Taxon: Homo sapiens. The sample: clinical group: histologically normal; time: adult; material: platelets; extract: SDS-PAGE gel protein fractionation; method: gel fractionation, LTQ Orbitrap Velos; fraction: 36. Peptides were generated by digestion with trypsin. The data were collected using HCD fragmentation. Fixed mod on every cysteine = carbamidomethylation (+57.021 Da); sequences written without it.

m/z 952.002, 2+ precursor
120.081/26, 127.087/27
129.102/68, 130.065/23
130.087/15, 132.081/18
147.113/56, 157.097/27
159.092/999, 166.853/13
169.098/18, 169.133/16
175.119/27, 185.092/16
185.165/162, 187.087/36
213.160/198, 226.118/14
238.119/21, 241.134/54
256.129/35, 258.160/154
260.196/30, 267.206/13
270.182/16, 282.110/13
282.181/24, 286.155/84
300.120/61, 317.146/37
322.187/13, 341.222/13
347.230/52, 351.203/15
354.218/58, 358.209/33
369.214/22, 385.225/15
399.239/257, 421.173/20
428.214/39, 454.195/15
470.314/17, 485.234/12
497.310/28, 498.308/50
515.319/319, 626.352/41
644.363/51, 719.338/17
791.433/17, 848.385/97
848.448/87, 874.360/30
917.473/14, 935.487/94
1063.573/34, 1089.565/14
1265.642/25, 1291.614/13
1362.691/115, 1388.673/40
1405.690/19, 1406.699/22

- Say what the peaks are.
  y1 (147.113); y2 (260.196); y3 (347.230); y5 (515.319); y6 (644.363); y7 (791.433); y8 (848.448); y9 (935.487); y10 (1063.573); y12 (1265.642); y13 (1362.691); b1 (157.097); b12 (1388.673); y1-NH3 (130.087); y5-H2O (497.310); y6-H2O (626.352); y9-H2O (917.473); a1 (129.102); internal PA (169.098); internal PS (185.092); internal PAS-H2O (238.119); internal PAS (256.129); internal VW-CO (258.160); internal PSD-H2O (282.110); internal VW (286.155); internal PSD (300.120); internal PASL (369.214); internal VWV (385.225); internal SGFE (421.173); internal PSDK (428.214); imm F (120.081); imm W (159.092)

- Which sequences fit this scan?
  1. (+43.01)-LVWVPSDKSGFEPASLK [85%]
2. LVWVPSDK(+43.01)SGFEPASLK [10%]

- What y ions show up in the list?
  y1, y2, y3, y5, y6, y7, y8, y9, y10, y12 and y13.

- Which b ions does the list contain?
  b1 and b12.

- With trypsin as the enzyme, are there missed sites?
  Yes: after K8 (1 in all).

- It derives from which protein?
  Myosin-9 (MYH9, P35579), residues 31 to 47.